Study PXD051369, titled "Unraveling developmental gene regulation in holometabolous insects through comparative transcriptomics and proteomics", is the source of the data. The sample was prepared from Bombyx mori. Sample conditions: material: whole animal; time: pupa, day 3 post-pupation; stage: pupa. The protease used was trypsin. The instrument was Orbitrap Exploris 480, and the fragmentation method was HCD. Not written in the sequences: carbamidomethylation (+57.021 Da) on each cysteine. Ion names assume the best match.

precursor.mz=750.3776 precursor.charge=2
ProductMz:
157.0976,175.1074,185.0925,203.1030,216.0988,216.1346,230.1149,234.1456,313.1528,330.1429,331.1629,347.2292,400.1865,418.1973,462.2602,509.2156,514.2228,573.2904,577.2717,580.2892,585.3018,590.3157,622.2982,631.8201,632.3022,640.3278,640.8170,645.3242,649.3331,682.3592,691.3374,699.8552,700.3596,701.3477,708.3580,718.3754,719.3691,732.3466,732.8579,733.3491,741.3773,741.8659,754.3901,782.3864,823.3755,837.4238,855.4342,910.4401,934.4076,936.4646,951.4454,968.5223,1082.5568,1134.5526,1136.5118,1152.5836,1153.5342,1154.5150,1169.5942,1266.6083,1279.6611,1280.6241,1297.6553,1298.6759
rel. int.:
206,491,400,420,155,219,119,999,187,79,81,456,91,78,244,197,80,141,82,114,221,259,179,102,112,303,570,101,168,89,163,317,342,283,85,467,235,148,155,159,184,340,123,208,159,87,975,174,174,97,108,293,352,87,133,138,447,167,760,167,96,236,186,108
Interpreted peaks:
175.11 → a2
185.09 → b2-H2O
203.10 → b2
216.10 → int QS
216.13 → y2-H2O
230.11 → int TQ
234.15 → y2
313.15 → b3-H2O
330.14 → int QSN
331.16 → b3
347.23 → y3
400.19 → b4-H2O
418.20 → b4
462.26 → y4
509.22 → int HQQD
514.22 → b5-H2O
573.29 → y5-NH3
577.27 → b10++
585.30 → y10++
590.32 → y5
640.33 → y11-H2O++
640.82 → y11-NH3++
645.32 → b6
649.33 → y11++
691.34 → y12-NH3++
699.86 → y12++
700.36 → y6-H2O
701.35 → y6-NH3
718.38 → y6
741.38 → precursor-H2O++
741.87 → precursor-NH3++
754.39 → a7
782.39 → b7
837.42 → y7-H2O
855.43 → y7
910.44 → b8
968.52 → y8
1082.56 → y9
1136.51 → b10-NH3
1152.58 → y10-NH3
1153.53 → b10
1169.59 → y10
1266.61 → b11
1279.66 → y11-H2O
1280.62 → y11-NH3
1297.66 → y11
Proposed sequence: TTQSNLHQQDLSK [0.99]
PTMs: none
Elemental formula: C61H102N20O24
Calculated monoisotopic mass: 1498.7376 Da
Error: +2.0 ppm
Intensity explained: 84%
Backbone bonds with an ion: 11 of 12
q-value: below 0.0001
Precursor neutral mass: 1498.741 Da
Stretches of unproven order: S12-K13